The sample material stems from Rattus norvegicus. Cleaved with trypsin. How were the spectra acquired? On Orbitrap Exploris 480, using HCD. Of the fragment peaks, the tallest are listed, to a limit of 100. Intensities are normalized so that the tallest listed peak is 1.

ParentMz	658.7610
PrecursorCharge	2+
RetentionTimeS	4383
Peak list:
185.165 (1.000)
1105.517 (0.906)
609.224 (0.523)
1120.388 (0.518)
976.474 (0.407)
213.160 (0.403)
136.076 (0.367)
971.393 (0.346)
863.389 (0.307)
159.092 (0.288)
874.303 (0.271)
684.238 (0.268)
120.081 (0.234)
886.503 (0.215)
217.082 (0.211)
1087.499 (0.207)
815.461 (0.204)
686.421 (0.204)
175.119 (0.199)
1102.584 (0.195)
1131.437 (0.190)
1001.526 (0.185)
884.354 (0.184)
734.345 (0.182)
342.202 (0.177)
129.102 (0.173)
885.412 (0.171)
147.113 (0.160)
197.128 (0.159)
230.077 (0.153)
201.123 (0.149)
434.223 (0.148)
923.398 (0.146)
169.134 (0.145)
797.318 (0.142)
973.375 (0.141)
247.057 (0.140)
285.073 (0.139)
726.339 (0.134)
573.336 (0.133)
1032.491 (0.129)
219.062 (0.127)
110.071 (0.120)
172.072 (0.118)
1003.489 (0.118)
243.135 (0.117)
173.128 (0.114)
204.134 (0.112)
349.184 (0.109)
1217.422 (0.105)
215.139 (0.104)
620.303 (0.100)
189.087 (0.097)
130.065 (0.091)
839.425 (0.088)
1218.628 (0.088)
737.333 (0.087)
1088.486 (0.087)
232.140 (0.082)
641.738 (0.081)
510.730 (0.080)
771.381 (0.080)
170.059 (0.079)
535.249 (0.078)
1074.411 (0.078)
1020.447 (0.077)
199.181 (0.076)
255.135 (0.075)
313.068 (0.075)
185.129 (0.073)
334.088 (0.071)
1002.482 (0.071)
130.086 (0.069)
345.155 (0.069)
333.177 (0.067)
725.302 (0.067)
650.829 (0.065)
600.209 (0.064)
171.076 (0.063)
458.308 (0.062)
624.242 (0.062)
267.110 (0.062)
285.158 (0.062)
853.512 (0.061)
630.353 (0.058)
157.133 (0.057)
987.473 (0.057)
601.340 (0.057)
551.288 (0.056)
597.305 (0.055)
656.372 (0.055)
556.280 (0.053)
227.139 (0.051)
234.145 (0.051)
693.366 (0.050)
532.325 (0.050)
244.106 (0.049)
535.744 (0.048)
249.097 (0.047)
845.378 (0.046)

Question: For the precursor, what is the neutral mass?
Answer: 1315.507 Da, found by subtracting 1.00728 from the m/z and multiplying the difference by 2.

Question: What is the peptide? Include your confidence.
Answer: VPC(+45.99)SSLC(+45.99)ADSSR (99%)

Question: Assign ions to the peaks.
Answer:
y11++ 609.224
y10+ 1120.388
y9+ 971.393
y6+ 684.238
y1+ 175.119
y8+ 884.354
b2+ 197.128
a2+ 169.134
y7+ 797.318
y3+ 349.184
y11+ 1217.422
y5+ 535.249
y11-H2O++ 600.209

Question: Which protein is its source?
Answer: Peroxisomal ATPase PEX6 (Pex6, P54777), residues 494 to 505.